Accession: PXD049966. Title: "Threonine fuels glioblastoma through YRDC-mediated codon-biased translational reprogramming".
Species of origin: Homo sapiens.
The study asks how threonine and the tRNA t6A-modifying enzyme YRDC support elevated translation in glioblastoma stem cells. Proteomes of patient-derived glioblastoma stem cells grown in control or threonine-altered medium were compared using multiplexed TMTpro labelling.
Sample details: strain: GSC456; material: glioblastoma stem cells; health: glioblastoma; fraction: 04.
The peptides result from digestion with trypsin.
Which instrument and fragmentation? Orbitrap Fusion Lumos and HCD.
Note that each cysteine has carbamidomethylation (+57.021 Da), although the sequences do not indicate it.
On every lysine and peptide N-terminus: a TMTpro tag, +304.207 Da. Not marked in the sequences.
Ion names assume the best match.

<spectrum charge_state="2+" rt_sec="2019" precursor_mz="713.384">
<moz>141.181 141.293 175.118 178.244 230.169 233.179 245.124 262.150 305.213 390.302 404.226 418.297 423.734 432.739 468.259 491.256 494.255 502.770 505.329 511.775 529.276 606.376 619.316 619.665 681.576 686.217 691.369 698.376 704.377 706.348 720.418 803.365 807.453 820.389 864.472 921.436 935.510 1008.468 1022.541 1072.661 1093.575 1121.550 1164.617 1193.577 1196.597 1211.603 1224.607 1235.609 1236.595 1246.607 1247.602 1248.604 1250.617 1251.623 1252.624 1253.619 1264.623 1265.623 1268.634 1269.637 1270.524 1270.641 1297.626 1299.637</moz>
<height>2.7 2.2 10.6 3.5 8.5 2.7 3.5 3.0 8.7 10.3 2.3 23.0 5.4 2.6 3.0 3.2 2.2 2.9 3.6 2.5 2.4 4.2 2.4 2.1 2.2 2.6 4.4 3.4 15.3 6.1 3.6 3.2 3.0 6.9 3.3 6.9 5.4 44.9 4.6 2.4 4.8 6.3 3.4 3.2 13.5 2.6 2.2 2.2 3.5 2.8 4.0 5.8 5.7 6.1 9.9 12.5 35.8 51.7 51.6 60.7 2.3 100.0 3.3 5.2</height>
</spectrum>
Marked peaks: 175.118 -> y1, 245.124 -> y2-NH3, 262.150 -> y2, 305.213 -> tag ion, 390.302 -> a1, 404.226 -> y4, 418.297 -> b1, 491.256 -> y5, 505.329 -> b2, 606.376 -> b3, 619.316 -> y7, 704.377 -> precursor-H2O++, 706.348 -> y8, 720.418 -> b4, 803.365 -> y9-NH3, 807.453 -> b5, 820.389 -> y9, 864.472 -> b6, 921.436 -> y10, 935.510 -> b7, 1008.468 -> y11, 1022.541 -> b8, 1093.575 -> b9, 1164.617 -> b10
Top candidate: ISTNSGASAASR [secure]
Mods: only the fixed ones | Monoisotopic mass: 1424.7544 Da | Cleavages seen: 11 of 11 | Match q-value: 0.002 | Protein: TGF-beta-activated kinase 1 and MAP3K7-binding protein 2 (TAB2, Q9NYJ8) | Organism: Homo sapiens | Neutral mass: 1424.753 Da | Termini: one end was not made by the enzyme